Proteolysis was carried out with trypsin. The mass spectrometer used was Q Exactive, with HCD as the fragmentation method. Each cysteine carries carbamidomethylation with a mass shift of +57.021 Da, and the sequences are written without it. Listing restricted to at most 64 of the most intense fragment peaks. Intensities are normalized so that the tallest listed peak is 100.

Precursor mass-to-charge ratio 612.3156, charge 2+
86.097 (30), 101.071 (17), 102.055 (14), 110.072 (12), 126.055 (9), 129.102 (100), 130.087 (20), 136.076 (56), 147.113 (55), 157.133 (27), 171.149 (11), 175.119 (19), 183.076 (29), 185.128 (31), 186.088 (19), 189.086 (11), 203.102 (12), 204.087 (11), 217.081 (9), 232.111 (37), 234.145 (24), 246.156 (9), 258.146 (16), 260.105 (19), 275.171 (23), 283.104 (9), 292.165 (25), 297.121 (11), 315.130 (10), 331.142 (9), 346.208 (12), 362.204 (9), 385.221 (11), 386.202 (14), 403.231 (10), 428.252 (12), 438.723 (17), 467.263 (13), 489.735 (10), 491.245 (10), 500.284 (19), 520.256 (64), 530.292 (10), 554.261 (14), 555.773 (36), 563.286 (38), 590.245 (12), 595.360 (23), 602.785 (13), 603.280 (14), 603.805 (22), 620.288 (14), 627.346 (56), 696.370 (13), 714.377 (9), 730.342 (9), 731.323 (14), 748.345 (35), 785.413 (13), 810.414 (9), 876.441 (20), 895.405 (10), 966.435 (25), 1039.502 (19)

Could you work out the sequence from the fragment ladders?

A neutral mass of 1222.617 Da follows from the precursor at m/z 612.3156 with charge 2+.

Reading the y ions from the C-terminus, with water plus a proton (19.018) as the start:
y1 147.113: +128.095 = K
y2 234.145: +87.032 = S
y3 362.204: +128.059 = Q
y4 491.245: +129.041 = E
y5 620.288: +129.043 = E
y6 748.345: +128.057 = Q
y7 876.441: +128.096 = K
y8 1039.502: +163.061 = Y
From: last y ion; to: whole peptide (MH+); difference: 184.12 = a gap consistent with A + L/I

Combined: [gap 184.12]YKQEEQSK. These steps give only the mass of each gap.

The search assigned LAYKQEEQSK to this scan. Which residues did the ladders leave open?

184.12 Da is LA, whose residues add up to 184.121.
Peptide mass: 1222.619 Da (calculated).

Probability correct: 99%
Interpreted peaks: 86.10 (L/I immonium), 101.07 (Q immonium), 102.06 (E immonium), 129.10 (y1-H2O), 130.09 (y1-NH3), 136.08 (Y immonium), 147.11 (y1), 157.13 (a2), 185.13 (b2), 234.15 (y2), 362.20 (y3), 386.20 (internal KQE), 438.72 (y7++), 491.25 (y4), 520.26 (y8++), 555.77 (y9++), 603.81 (prec-NH3++), 620.29 (y5), 730.34 (y6-H2O), 731.32 (y6-NH3), 748.35 (y6), 876.44 (y7), 1039.50 (y8)